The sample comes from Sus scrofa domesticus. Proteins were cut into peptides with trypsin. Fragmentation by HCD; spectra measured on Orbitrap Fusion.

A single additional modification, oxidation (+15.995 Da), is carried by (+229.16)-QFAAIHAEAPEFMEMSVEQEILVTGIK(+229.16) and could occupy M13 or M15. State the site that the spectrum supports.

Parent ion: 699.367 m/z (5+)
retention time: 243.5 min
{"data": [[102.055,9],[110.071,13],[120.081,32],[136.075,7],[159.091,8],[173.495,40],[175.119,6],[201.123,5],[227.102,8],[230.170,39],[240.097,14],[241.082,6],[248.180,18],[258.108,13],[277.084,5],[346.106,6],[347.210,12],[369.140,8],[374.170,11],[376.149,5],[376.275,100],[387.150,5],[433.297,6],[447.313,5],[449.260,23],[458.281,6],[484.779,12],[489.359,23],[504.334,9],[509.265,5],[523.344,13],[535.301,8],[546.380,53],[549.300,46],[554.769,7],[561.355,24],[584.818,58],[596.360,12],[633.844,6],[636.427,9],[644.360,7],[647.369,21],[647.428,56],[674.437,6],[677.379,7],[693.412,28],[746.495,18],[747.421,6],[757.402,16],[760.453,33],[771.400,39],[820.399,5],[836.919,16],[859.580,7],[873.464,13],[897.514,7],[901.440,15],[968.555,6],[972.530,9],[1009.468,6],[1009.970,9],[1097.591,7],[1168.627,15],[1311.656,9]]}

The ion evidence from b13^2 at 836.919 and b14^2 at 901.440 matches a modified M15 and not a modification on M13. It is on M15, making the peptide (+229.16)-QFAAIHAEAPEFMEM(+15.99)SVEQEILVTGIK(+229.16).

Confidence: 0.98
Ions assigned: immonium E = 102.055 | immonium H = 110.071 | immonium F = 120.081 | internal VT = 201.123 | internal PE = 227.102 | cleaved tag = 230.170 | internal EQ-H2O = 240.097 | internal EQ = 258.108 | internal EM(+15.99) = 277.084 | internal EQE-H2O = 369.140 | internal PEF = 374.170 | y1 = 376.275 | internal EQE = 387.150 | b6^2 = 449.260 | b7^2 = 484.779 | y2 = 489.359 | y3 = 546.380 | b8^2 = 549.300 | b9^2 = 584.818 | b4 = 647.369 | y4 = 647.428 | y5 = 746.495 | b5 = 760.453 | b12^2 = 771.400 | b13^2 = 836.919 | y6 = 859.580 | b6 = 897.514 | b14^2 = 901.440 | b7 = 968.555 | b16-H2O^2 = 1009.468 | b16-NH3^2 = 1009.970 | b8 = 1097.591 | b9 = 1168.627